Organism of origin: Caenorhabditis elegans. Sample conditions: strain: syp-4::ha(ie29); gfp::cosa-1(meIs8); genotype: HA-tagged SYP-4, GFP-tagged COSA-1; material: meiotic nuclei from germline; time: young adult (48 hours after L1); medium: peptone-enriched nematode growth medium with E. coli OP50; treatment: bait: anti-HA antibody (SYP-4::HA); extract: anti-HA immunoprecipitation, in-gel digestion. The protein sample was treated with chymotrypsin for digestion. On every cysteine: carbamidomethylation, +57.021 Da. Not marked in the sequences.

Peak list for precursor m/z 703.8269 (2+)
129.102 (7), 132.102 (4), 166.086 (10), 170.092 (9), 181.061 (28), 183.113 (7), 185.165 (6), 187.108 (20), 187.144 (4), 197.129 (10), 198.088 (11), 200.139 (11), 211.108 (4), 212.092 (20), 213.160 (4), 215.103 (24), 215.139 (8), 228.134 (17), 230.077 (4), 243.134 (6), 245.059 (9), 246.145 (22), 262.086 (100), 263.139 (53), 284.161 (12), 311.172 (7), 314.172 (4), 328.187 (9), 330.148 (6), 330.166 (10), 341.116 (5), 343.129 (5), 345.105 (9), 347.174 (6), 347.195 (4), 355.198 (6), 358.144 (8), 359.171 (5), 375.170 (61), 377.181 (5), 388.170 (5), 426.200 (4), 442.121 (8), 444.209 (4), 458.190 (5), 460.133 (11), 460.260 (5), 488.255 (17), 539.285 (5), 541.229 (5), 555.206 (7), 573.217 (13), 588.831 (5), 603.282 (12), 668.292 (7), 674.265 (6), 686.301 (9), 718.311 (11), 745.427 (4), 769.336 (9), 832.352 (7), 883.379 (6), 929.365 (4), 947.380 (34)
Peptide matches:
#1 NM(+15.99)ILDDGGDLTNL - 0.99
Modified residues: oxidation on M2; Calculated mass: 1405.6395 Da; Mass error: -0.2 ppm; Explained intensity: 52%; Order taken from the database: N1-M2
Peak assignments:
129.102 7 n/a
132.102 4 y1
166.086 10 n/a
170.092 9 n/a
181.061 28 n/a
183.113 7 n/a
185.165 6 n/a
187.108 20 n/a
187.144 4 int(LT-CO)
197.129 10 int(LT-H2O)
198.088 11 b2-CH4SO
200.139 11 n/a
211.108 4 n/a
212.092 20 n/a
213.160 4 n/a
215.103 24 n/a
215.139 8 int(LT)
228.134 17 y2-H2O
230.077 4 int(DGG)
243.134 6 n/a
245.059 9 b2-NH3
246.145 22 y2
262.086 100 b2
263.139 53 n/a
284.161 12 n/a
311.172 7 b3-CH4SO
314.172 4 n/a
328.187 9 n/a
330.148 6 n/a
330.166 10 y3-NH3
341.116 5 n/a
343.129 5 n/a
345.105 9 int(DDGG)
347.174 6 a3
347.195 4 y3
355.198 6 n/a
358.144 8 b3-NH3
359.171 5 n/a
375.170 61 b3
377.181 5 n/a
388.170 5 n/a
426.200 4 n/a
442.121 8 n/a
444.209 4 int(DLTN)
458.190 5 n/a
460.133 11 n/a
460.260 5 a4
488.255 17 b4
539.285 5 b5-CH4SO
541.229 5 n/a
555.206 7 n/a
573.217 13 n/a
588.831 5 n/a
603.282 12 b5
668.292 7 n/a
674.265 6 n/a
686.301 9 n/a
718.311 11 b6
745.427 4 n/a
769.336 9 n/a
832.352 7 b8
883.379 6 b9-CH4SO
929.365 4 b9-H2O
947.380 34 b9